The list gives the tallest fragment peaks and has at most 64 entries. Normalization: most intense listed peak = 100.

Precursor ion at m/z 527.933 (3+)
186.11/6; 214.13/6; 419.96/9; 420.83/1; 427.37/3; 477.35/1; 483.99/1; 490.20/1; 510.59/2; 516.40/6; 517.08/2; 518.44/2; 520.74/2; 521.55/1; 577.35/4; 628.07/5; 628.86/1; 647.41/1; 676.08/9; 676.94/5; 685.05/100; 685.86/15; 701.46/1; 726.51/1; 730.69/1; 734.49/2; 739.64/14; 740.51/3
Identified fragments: 419.96 y8++; 520.74 y10++ +SD; 577.35 y11++ +L; 628.07 y12++ +T; 685.05 y13++ +N; 734.49 y14++ +V; 214.13 b2 +NV; 518.44 b9++; 676.08 y13-H2O++; 186.11 a2
Putative peptide: NVNTLSDYKGASNAK
Match probability: 99%
Lower-ranked matches: none found
Modifications: none
Theoretical neutral mass: 1580.7794 Da
Backbone bonds with an ion: 7 of 14

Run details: The study covers Bathymodiolus thermophilus and Bathymodiolus azoricus. Experimental condition: material: gill tissue. Proteins were subjected to digestion with trypsin. Low-resolution MS/MS; allow 0.5 m/z on fragment masses.